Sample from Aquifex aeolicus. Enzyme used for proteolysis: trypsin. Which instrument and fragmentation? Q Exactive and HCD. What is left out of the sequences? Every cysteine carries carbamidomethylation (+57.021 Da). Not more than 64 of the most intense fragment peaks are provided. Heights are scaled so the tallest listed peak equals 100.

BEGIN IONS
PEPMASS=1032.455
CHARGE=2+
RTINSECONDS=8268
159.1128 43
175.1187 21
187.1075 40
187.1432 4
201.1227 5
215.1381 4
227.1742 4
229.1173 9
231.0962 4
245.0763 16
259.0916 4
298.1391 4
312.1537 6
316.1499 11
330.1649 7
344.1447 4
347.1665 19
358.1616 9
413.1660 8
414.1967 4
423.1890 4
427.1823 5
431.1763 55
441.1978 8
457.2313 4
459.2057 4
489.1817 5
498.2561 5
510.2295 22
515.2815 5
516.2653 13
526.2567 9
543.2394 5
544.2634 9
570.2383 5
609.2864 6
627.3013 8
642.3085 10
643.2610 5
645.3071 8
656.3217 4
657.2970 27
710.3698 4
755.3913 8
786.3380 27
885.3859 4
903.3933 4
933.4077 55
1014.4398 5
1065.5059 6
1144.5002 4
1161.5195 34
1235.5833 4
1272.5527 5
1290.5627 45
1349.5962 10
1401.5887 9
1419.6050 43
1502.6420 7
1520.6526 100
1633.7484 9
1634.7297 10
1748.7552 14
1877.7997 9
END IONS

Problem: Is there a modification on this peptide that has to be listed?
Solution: The answer is no.

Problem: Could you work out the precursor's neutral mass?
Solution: 2062.895 Da, where the mass equals 2 times (m/z − 1.00728).

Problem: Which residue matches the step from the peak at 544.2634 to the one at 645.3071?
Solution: Observed difference: 101.0437. Matching residue: threonine (T). Residue mass: 101.0477.

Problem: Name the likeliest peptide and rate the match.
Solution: SVEDITEEEVFEFYGDR
Confidence in the match: very high

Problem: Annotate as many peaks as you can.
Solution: y12 at 1520.6526, b4 at 431.1763, y7 at 933.4077, y10 at 1290.5627, y11 at 1419.6050, a2 at 159.1128, b2 at 187.1075, y9 at 1161.5195, y6 at 786.3380, y5 at 657.2970, y4 at 510.2295, y1 at 175.1187, y3 at 347.1665, internal ED at 245.0763, y14 at 1748.7552, a5 at 516.2653, b3 at 316.1499, y13 at 1633.7484, internal EDI at 358.1616, b5 at 544.2634, y15 at 1877.7997, internal VE at 229.1173, y11-H2O at 1401.5887, b6 at 645.3071, b4-H2O at 413.1660, b6-H2O at 627.3013, internal DIT at 330.1649, y12-H2O at 1502.6420, internal DIT-H2O at 312.1537, y10-H2O at 1272.5527, internal VE-CO at 201.1227, internal TEEE at 489.1817, b3-H2O at 298.1391, internal VEDI at 457.2313, internal EDIT at 459.2057, b8 at 903.3933, internal IT at 215.1381, internal VED at 344.1447, internal TE at 231.0962, internal EE at 259.0916, b8-H2O at 885.3859, internal IT-CO at 187.1432, y9-NH3 at 1144.5002

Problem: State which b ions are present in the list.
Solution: b2, b3, b4, b5, b6 and b8.